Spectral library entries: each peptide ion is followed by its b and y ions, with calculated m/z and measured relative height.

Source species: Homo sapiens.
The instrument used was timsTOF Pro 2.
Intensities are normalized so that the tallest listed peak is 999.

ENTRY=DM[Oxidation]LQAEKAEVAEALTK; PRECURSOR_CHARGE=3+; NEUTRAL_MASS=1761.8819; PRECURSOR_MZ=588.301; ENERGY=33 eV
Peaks
m/z=561.324, I=468 = y5
m/z=594.827, I=290 = y11++
m/z=630.346, I=999 = y12++
m/z=632.361, I=333 = y6
m/z=694.375, I=900 = y13++
m/z=701.830, I=907 = b13++
m/z=704.292, I=439 = b6
m/z=731.430, I=404 = y7
m/z=750.917, I=489 = y14++
m/z=860.472, I=496 = y8
m/z=931.509, I=383 = y9
m/z=1259.684, I=354 = y12
END

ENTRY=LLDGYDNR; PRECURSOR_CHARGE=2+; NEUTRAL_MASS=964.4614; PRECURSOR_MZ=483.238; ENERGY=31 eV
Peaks
m/z=227.175, I=388 = b2
m/z=289.162, I=481 = y2
m/z=404.189, I=368 = y3
m/z=567.252, I=47 = y4
m/z=624.274, I=523 = y5
m/z=739.301, I=999 = y6
m/z=791.357, I=316 = b7
m/z=852.385, I=616 = y7
END

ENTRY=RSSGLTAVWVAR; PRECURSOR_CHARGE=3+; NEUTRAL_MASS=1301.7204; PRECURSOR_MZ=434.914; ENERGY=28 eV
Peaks
m/z=331.172, I=882 = b3
m/z=345.224, I=601 = y3
m/z=388.194, I=492 = b4
m/z=501.278, I=94 = b5
m/z=530.301, I=593 = y10++
m/z=531.304, I=999 = y4
m/z=602.326, I=663 = b6
m/z=630.372, I=663 = y5
m/z=673.363, I=328 = b7
m/z=701.409, I=687 = y6
m/z=772.431, I=343 = b8
m/z=802.457, I=437 = y7
END

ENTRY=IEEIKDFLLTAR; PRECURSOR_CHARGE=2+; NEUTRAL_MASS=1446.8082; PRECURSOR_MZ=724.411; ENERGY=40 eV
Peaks
m/z=243.134, I=235 = b2
m/z=246.156, I=162 = y2
m/z=347.204, I=543 = y3
m/z=372.177, I=591 = b3
m/z=460.288, I=183 = y4
m/z=485.261, I=173 = b4
m/z=573.372, I=705 = y5
m/z=613.356, I=100 = b5
m/z=720.440, I=532 = y6
m/z=728.383, I=474 = b6
m/z=835.467, I=878 = y7
m/z=875.451, I=232 = b7
m/z=963.562, I=999 = y8
m/z=988.535, I=73 = b8
m/z=1076.646, I=429 = y9
m/z=1101.619, I=149 = b9
m/z=1202.667, I=166 = b10
m/z=1205.689, I=245 = y10
m/z=1334.731, I=100 = y11
END

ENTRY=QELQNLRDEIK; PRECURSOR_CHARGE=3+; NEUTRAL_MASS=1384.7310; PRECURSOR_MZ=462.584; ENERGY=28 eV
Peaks
m/z=258.108, I=348 = b2
m/z=260.197, I=734 = y2
m/z=371.193, I=575 = b3
m/z=389.239, I=560 = y3
m/z=444.251, I=999 = y7++
m/z=504.266, I=560 = y4
m/z=508.280, I=704 = y8++
m/z=564.822, I=757 = y9++
m/z=620.320, I=356 = b10++
m/z=629.344, I=492 = y10++
m/z=660.367, I=379 = y5
m/z=773.452, I=250 = y6
m/z=887.495, I=68 = y7
m/z=1015.553, I=250 = y8
END

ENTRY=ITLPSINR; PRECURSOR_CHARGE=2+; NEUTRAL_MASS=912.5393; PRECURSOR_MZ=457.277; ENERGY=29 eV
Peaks
m/z=289.162, I=280 = y2
m/z=489.278, I=807 = y4
m/z=586.331, I=999 = y5
m/z=699.415, I=118 = y6
m/z=800.462, I=49 = y7
END

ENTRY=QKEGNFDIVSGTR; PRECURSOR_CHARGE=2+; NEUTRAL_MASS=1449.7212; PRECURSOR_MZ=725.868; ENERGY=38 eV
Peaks
m/z=333.188, I=844 = y3
m/z=386.203, I=999 = b3
m/z=420.220, I=452 = y4
m/z=443.225, I=263 = b4
m/z=519.289, I=526 = y5
m/z=632.373, I=540 = y6
m/z=704.336, I=398 = b6
m/z=747.400, I=756 = y7
m/z=819.363, I=182 = b7
m/z=894.468, I=729 = y8
m/z=932.447, I=263 = b8
m/z=1008.511, I=250 = y9
m/z=1031.516, I=243 = b9
m/z=1065.532, I=580 = y10
m/z=1194.575, I=574 = y11
END

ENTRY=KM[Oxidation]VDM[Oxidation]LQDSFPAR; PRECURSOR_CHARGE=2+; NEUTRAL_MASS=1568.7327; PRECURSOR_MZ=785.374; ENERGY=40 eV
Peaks
m/z=343.209, I=939 = y3
m/z=490.233, I=951 = b4
m/z=577.309, I=855 = y5
m/z=637.268, I=999 = b5
m/z=692.336, I=831 = y6
m/z=750.352, I=541 = b6
m/z=820.395, I=915 = y7
m/z=878.411, I=566 = b7
m/z=933.479, I=903 = y8
m/z=993.438, I=602 = b8
m/z=1080.470, I=662 = b9
m/z=1080.514, I=578 = y9
m/z=1227.538, I=662 = b10
m/z=1294.610, I=132 = y11
END

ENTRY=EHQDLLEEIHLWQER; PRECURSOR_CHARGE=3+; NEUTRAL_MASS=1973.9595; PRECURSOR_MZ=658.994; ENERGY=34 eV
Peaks
m/z=267.109, I=556 = b2
m/z=432.220, I=467 = y3
m/z=491.267, I=685 = y7++
m/z=618.299, I=379 = y4
m/z=731.383, I=830 = y5
m/z=736.362, I=411 = b6
m/z=836.410, I=387 = b13++
m/z=854.936, I=999 = y13++
m/z=868.442, I=97 = y6
END

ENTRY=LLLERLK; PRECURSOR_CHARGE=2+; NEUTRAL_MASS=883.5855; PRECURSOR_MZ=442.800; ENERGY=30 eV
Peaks
m/z=227.175, I=243 = b2
m/z=340.259, I=137 = b3
m/z=416.298, I=117 = y3
m/z=469.302, I=148 = b4
m/z=545.341, I=999 = y4
m/z=658.425, I=874 = y5
m/z=771.509, I=558 = y6
END

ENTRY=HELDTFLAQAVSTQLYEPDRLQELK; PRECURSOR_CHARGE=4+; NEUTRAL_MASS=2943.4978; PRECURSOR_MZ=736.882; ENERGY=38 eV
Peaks
m/z=464.232, I=663 = b8++
m/z=528.261, I=799 = b9++
m/z=563.780, I=440 = b10++
m/z=596.267, I=727 = b5
m/z=613.314, I=456 = b11++
m/z=743.336, I=591 = b6
m/z=786.483, I=503 = y6
m/z=816.933, I=999 = y13++
m/z=856.420, I=639 = b7
m/z=860.449, I=567 = y14++
m/z=901.510, I=631 = y7
m/z=909.457, I=216 = b16++
m/z=909.983, I=503 = y15++
m/z=927.457, I=376 = b8
m/z=998.563, I=352 = y8
m/z=1009.531, I=807 = y17++
m/z=1127.605, I=304 = y9
END